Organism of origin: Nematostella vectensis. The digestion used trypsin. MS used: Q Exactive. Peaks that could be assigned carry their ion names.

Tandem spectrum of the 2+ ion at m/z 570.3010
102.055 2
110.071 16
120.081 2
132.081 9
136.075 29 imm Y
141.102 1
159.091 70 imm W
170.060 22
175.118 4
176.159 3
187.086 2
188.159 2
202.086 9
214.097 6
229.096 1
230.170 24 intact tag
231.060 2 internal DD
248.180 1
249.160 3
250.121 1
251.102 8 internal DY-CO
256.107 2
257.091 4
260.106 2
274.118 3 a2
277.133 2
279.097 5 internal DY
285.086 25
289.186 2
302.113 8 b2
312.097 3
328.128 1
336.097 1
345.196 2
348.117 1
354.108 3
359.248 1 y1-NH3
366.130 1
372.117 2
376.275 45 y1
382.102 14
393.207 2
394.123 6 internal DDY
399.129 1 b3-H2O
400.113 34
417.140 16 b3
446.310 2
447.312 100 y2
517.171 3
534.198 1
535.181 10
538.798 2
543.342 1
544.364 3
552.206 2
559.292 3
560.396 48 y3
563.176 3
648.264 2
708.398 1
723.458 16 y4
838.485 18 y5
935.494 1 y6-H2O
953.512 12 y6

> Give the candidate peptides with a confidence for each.
WDDYLAK(+229.16)
Estimated confidence: 99%

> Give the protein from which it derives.
SCP domain-containing protein (NEMVEDRAFT_v1g243143, A7S659), residues 53 to 59; it is shared, with other genes numbering 1.

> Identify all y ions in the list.
y1, y2, y3, y4, y5 and y6.

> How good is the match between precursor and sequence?
Calc. m/z 570.3004, error +1.1 ppm.